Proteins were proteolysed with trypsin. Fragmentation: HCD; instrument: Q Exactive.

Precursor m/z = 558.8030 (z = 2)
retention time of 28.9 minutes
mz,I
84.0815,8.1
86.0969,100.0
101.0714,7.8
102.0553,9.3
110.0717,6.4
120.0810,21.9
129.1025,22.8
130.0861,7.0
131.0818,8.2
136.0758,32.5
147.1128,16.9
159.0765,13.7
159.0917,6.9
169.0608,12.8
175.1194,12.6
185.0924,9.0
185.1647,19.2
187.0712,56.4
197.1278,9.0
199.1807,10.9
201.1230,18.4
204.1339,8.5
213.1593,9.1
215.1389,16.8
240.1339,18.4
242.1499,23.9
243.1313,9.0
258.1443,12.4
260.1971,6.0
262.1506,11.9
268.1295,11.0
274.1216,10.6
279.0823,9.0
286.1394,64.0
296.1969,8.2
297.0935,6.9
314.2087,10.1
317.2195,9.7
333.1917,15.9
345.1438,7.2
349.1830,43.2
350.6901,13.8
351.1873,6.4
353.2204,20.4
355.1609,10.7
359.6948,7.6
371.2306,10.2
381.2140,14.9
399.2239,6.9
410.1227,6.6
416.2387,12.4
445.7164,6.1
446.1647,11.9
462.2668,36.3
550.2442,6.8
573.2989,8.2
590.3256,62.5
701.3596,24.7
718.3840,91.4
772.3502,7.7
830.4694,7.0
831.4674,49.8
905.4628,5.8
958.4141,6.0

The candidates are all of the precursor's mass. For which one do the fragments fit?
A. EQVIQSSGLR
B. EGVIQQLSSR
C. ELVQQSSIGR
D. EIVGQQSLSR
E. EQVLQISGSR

Option B: EGVIQQLSSR.

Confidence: 99%
Labelled peaks: 175.12 [y1], 262.15 [y2], 349.18 [y3], 462.27 [y4], 590.33 [y5], 718.38 [y6], 359.69 [y6++], 831.47 [y7], 416.24 [y7++], 187.07 [b2], 286.14 [b3], 399.22 [b4], 573.30 [y5-NH3], 701.36 [y6-NH3], 350.69 [y6-H2O++], 169.06 [b2-H2O], 268.13 [b3-H2O], 381.21 [b4-H2O], 102.06 [a1], 159.08 [a2], 258.14 [a3], 371.23 [a4], 185.16 [int(VI-CO)], 201.12 [int(LS)], 213.16 [int(VI)], 242.15 [int(IQ)], 86.10 [imm(L/I)], 101.07 [imm(Q)]